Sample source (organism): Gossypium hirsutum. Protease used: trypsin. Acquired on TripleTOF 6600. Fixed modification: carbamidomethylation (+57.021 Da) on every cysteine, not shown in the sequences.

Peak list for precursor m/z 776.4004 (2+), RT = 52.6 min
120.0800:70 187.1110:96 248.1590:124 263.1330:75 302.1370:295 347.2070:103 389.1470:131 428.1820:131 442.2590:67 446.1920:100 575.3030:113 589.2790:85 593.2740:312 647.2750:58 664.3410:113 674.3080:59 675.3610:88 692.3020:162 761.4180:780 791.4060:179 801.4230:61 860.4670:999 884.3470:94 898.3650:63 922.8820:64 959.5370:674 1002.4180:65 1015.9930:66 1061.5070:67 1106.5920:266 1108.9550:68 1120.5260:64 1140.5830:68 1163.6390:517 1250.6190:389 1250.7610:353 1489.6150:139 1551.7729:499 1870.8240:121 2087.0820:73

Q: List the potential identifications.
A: SDVSGFVVGEVEVTK
Conf.: secure

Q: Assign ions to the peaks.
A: 120.0800 (immonium F) | 248.1590 (y(2)+) | 302.1370 (b(3)+) | 428.1820 (b(5)-H2O+) | 446.1920 (b(5)+) | 674.3080 (b(7)-H2O+) | 675.3610 (y(13)++) | 761.4180 (y(7)+) | 791.4060 (b(8)+) | 860.4670 (y(8)+) | 959.5370 (y(9)+) | 1106.5920 (y(10)+) | 1163.6390 (y(11)+)

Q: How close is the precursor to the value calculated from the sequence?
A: We calculate m/z 776.3987, so the error is +2.2 ppm.

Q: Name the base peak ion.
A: What appears at m/z 860.4670 is y(8)+, namely the last 8 residues (VGEVEVTK), charge 1+.